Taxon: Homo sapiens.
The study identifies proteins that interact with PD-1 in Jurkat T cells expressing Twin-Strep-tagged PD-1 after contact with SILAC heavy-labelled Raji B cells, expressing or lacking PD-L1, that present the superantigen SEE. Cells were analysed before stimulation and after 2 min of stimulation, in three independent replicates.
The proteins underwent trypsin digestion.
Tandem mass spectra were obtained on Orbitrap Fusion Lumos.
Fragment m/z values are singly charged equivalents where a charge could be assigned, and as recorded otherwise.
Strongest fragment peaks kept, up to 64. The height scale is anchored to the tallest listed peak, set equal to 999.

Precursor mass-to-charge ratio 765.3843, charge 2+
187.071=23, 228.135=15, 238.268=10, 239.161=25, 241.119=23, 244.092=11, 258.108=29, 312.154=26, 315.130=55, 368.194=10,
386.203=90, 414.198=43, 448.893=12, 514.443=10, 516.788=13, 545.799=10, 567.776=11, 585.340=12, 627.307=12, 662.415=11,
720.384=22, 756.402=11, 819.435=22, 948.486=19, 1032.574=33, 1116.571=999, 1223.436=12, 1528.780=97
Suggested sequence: GEAGVPAEFSIWTR(+10)
Estimated confidence: confident, 99%
Mods: a heavy SILAC label on R14 | Formula: C63[13C]6H102N14[15N]4O21 | Calculated monoisotopic mass: 1528.7550 Da | Bond coverage: 7 of 13 | Protein: Filamin-B (FLNB, O75369) | Protein positions: 2206-2219 | Species: Homo sapiens | Precursor neutral mass: 1528.754 Da | Residues whose order the peaks leave open: G1-E2, P6-A7, F9-S10, I11-R14
Ion assignments:
b2: 187.071
internal AGV: 228.135
b3: 258.108
b4: 315.130
a5: 386.203
b5: 414.198
y4: 585.340
y6: 819.435
y7: 948.486
y9: 1116.571